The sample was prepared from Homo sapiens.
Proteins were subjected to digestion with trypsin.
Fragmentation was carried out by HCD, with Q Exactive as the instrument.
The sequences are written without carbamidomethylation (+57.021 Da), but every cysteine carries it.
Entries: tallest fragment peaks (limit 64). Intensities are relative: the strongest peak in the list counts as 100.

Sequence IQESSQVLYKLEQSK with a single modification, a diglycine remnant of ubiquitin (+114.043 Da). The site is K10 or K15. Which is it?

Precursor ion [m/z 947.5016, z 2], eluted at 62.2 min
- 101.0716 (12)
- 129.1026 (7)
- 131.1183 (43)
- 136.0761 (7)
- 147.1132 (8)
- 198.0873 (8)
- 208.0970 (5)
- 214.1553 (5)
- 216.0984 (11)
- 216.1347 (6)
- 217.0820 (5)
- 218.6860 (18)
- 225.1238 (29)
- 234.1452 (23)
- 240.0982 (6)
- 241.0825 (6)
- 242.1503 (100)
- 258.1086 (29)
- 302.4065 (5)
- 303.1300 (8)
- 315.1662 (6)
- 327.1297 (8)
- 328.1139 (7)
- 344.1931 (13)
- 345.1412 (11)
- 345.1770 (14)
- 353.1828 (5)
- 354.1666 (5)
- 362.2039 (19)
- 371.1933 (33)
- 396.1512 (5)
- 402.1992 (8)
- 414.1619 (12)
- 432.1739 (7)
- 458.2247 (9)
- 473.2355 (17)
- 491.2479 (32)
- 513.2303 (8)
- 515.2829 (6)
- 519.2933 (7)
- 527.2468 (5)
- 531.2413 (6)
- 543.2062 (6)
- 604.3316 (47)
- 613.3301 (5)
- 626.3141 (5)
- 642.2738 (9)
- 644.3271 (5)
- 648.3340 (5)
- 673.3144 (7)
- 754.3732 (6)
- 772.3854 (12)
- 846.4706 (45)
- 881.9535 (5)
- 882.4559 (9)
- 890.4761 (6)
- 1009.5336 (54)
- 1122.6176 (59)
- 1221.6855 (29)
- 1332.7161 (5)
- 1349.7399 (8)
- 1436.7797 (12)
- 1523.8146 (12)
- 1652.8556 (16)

Modified at K10: IQESSQVLYK[GG]LEQSK. The site that agrees with y2 at 234.1452, y4 at 491.2479 and y5 at 604.3316 is K10 and not K15.

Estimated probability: 99%
Identified fragments: 242.1503: b2, 1122.6176: y8, 1009.5336: y7, 604.3316: y5, 846.4706: y6, 371.1933: b3, 491.2479: y4, 225.1238: b2-NH3, 1221.6855: y9, 258.1086: int(QE), 234.1452: y2, 362.2039: y3, 473.2355: y4-H2O, 1652.8556: y13, 345.1770: y3-NH3, 344.1931: y3-H2O, 772.3854: b7, 1436.7797: y11, 101.0716: imm(Q), 1523.8146: y12, 345.1412: int(QES), 216.0984: int(SQ), 882.4559: y14-H2O++ M+1, 458.2247: b4, 147.1132: y1, 303.1300: int(SSQ), 1349.7399: y10, 402.1992: int(SSQV), 327.1297: int(QES-H2O), 198.0873: int(SQ-H2O), 432.1739: int(QESS), 129.1026: y1-H2O, 673.3144: b6, 519.2933: int(LYK[GG]), 136.0761: imm(Y), 754.3732: b7-H2O, 315.1662: int(SQV), 240.0982: int(QE-H2O), 216.1347: y2-H2O, 881.9535: y14-H2O++, 613.3301: int(K[GG]LEQ), 217.0820: int(ES), 353.1828: b3-H2O, 527.2468: b5-H2O, 214.1553: a2, 1332.7161: y10-NH3, 354.1666: b3-NH3, 648.3340: int(YK[GG]LE)